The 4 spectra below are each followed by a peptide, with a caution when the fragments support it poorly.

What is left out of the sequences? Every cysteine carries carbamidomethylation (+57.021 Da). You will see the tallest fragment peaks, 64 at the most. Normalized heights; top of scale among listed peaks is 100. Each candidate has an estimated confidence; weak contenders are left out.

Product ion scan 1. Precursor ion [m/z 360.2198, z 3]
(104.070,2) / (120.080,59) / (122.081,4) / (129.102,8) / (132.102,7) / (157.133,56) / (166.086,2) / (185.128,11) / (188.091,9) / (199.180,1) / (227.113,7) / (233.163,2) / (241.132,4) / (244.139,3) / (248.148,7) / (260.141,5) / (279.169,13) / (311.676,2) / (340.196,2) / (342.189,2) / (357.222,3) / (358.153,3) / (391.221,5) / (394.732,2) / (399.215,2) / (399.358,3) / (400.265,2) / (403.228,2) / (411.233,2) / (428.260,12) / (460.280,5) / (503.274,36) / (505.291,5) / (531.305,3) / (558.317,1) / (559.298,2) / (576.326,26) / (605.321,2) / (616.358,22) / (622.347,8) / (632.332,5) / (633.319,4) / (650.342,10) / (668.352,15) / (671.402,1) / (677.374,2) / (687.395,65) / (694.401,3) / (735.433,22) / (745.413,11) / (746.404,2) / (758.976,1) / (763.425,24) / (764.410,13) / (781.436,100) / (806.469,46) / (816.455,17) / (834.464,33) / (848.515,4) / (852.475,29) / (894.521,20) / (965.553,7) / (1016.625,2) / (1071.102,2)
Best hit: IAISRMKFL (almost certain)
Bonds covered: 6 of 8
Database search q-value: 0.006
Ions assigned:
(104.070,2) = ? / (120.080,59) = F immonium / (122.081,4) = ? / (129.102,8) = ? / (132.102,7) = y1 / (157.133,56) = a2 / (166.086,2) = ? / (185.128,11) = b2 / (188.091,9) = ? / (199.180,1) = ? / (227.113,7) = ? / (233.163,2) = ? / (241.132,4) = ? / (244.139,3) = SR internal / (248.148,7) = ? / (260.141,5) = MK internal / (279.169,13) = y2 / (311.676,2) = ? / (340.196,2) = ? / (342.189,2) = ? / (357.222,3) = ISR internal / (358.153,3) = ? / (391.221,5) = y6++ / (394.732,2) = ? / (399.215,2) = ? / (399.358,3) = ? / (400.265,2) = ? / (403.228,2) = ? / (411.233,2) = ? / (428.260,12) = AISR internal / (460.280,5) = ? / (503.274,36) = SRMK internal / (505.291,5) = ? / (531.305,3) = ? / (558.317,1) = ? / (559.298,2) = ? / (576.326,26) = ? / (605.321,2) = ? / (616.358,22) = ? / (622.347,8) = ? / (632.332,5) = ? / (633.319,4) = ? / (650.342,10) = ? / (668.352,15) = ? / (671.402,1) = ? / (677.374,2) = y5-NH3 / (687.395,65) = ? / (694.401,3) = y5 / (735.433,22) = ? / (745.413,11) = ? / (746.404,2) = ? / (758.976,1) = ? / (763.425,24) = y6-H2O / (764.410,13) = y6-NH3 / (781.436,100) = y6 / (806.469,46) = ? / (816.455,17) = ? / (834.464,33) = ? / (848.515,4) = ? / (852.475,29) = ? / (894.521,20) = y7 / (965.553,7) = y8 / (1016.625,2) = ? / (1071.102,2) = ?

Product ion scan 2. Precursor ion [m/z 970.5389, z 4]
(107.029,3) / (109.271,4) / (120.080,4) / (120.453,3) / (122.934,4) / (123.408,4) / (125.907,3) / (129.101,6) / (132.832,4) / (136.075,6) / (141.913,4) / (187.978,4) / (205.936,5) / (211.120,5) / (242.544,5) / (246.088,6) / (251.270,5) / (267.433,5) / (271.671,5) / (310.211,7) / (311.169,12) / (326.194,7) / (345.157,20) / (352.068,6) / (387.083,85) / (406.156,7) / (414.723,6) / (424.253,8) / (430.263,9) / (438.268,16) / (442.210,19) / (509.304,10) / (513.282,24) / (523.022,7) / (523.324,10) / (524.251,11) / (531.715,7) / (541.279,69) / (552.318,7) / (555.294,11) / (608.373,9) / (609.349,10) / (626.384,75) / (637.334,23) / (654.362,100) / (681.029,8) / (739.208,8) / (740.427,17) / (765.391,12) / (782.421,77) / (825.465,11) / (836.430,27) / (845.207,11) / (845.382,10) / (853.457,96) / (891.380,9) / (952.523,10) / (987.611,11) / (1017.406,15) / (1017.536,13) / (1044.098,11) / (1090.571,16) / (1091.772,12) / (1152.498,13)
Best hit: no peptide assigned

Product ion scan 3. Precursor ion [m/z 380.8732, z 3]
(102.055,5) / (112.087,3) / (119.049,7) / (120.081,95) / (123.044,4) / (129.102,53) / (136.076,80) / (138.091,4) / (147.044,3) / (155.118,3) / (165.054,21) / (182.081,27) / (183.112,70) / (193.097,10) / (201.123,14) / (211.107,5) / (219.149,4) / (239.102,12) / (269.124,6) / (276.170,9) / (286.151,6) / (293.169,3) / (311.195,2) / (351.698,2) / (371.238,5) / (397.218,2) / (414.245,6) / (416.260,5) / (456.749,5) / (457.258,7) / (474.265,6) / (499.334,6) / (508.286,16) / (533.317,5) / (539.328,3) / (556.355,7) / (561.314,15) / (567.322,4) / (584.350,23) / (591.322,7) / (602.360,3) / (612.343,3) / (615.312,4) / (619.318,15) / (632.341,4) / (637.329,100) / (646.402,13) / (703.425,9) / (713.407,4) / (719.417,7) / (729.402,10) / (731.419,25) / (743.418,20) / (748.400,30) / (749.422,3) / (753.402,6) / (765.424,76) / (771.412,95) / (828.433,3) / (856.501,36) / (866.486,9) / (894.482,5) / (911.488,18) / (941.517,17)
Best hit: no confident match

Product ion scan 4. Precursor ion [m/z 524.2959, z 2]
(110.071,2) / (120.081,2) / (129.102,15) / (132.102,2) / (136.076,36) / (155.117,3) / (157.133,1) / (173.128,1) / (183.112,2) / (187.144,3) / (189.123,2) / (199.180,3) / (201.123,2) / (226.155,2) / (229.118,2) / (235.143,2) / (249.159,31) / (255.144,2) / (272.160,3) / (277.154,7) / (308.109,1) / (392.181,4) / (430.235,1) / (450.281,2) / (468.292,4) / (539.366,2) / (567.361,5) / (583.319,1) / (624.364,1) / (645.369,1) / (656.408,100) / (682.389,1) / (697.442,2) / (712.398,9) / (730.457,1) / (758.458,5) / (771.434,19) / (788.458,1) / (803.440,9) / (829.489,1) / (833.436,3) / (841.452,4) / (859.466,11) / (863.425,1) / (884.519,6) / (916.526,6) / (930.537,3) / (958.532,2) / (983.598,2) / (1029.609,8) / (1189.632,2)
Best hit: YLDPRITVA (highly likely)
Bonds covered: 5 of 8
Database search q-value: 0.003
Ions assigned:
(110.071,2) = ? / (120.081,2) = ? / (129.102,15) = ? / (132.102,2) = ? / (136.076,36) = Y immonium / (155.117,3) = ? / (157.133,1) = ? / (173.128,1) = TV-CO internal / (183.112,2) = TV-H2O internal / (187.144,3) = ? / (189.123,2) = y2 / (199.180,3) = ? / (201.123,2) = TV internal / (226.155,2) = ? / (229.118,2) = LD internal / (235.143,2) = ? / (249.159,31) = a2 / (255.144,2) = ? / (272.160,3) = y3-H2O / (277.154,7) = b2 / (308.109,1) = ? / (392.181,4) = b3 / (430.235,1) = b7++ / (450.281,2) = ? / (468.292,4) = PRIT internal / (539.366,2) = ? / (567.361,5) = PRITV internal / (583.319,1) = ? / (624.364,1) = ? / (645.369,1) = ? / (656.408,100) = y6 / (682.389,1) = ? / (697.442,2) = ? / (712.398,9) = ? / (730.457,1) = ? / (758.458,5) = ? / (771.434,19) = y7 / (788.458,1) = ? / (803.440,9) = ? / (829.489,1) = ? / (833.436,3) = ? / (841.452,4) = b7-H2O / (859.466,11) = b7 / (863.425,1) = ? / (884.519,6) = y8 / (916.526,6) = ? / (930.537,3) = a8 / (958.532,2) = b8 / (983.598,2) = ? / (1029.609,8) = ? / (1189.632,2) = ?

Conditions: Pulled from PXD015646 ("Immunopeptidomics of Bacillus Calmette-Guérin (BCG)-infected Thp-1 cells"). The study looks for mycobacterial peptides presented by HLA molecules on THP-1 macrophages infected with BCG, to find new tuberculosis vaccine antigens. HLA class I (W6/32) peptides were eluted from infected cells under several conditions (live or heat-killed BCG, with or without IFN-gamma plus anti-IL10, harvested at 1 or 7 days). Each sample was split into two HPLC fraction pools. No protease step here; the peptides were measured undigested. MS used: Orbitrap Fusion Lumos.